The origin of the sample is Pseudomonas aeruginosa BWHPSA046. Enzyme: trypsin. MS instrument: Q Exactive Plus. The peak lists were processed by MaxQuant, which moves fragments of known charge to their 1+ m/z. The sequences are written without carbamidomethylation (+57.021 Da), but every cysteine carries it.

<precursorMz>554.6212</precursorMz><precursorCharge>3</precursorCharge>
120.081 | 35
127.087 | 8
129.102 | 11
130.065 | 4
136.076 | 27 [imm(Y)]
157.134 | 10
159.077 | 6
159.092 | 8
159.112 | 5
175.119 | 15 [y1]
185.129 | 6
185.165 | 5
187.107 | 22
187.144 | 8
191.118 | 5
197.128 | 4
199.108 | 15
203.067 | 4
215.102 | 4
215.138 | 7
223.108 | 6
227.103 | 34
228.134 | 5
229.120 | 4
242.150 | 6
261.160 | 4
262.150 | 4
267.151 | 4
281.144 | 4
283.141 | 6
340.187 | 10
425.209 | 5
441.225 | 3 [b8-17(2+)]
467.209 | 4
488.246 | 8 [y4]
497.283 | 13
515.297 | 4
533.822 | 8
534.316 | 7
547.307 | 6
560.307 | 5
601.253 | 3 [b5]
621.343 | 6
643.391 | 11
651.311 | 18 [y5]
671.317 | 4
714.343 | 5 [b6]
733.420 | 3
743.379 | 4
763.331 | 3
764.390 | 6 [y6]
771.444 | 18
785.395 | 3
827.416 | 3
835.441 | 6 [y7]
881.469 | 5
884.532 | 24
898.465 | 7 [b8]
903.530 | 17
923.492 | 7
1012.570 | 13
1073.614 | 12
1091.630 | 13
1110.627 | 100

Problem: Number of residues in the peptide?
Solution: The peptide has 14 residues.

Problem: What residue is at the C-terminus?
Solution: Arginine (R).

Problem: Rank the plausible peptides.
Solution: EDREALIALYESPR (98%)

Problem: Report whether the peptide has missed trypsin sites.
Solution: 1 missed, following R3.

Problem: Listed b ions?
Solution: b5, b6 and b8.